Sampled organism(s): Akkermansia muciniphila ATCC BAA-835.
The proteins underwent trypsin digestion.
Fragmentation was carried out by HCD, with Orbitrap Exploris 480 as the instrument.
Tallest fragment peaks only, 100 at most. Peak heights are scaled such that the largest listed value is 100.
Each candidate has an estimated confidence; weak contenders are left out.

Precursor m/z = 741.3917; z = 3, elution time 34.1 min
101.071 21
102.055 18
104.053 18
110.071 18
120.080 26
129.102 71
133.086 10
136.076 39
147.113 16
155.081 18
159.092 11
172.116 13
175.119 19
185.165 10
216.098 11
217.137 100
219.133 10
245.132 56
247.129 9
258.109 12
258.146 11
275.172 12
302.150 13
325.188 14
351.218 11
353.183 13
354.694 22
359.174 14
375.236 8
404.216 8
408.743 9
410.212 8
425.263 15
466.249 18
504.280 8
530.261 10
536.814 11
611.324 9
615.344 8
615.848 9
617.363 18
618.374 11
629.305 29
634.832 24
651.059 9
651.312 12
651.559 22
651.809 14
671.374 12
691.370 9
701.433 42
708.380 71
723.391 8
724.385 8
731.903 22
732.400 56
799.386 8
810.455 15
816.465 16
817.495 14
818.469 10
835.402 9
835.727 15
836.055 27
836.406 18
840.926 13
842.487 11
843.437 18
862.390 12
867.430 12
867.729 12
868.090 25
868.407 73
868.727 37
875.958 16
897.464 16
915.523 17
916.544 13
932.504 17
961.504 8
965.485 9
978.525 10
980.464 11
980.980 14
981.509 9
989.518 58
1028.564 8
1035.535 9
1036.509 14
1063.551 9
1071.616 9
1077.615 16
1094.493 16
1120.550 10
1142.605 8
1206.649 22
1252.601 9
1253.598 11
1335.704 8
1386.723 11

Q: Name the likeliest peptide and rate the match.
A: MINITRLWTGAEQPADHLR
Confidence in the match: 99%
Competing matches: none found

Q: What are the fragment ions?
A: 101.071 -> imm Q | 102.055 -> imm E | 104.053 -> imm M | 110.071 -> imm H | 159.092 -> imm W | 175.119 -> y1 | 217.137 -> a2 | 245.132 -> b2 | 258.109 -> internal-GAE | 354.694 -> y6(2+) | 359.174 -> b3 | 410.212 -> y7-NH3(2+) | 425.263 -> y3 | 611.324 -> y5 | 708.380 -> y6 | 842.487 -> b7 | 867.430 -> y15-NH3(2+) | 875.958 -> y15(2+) | 932.504 -> y16(2+) | 965.485 -> y8 | 989.518 -> y17(2+) | 1028.564 -> b8 | 1036.509 -> y9 | 1386.723 -> b12

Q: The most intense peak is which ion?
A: Ion a2 is the peak at m/z 217.137: the first 2 residues (MI), charge 1+, minus CO.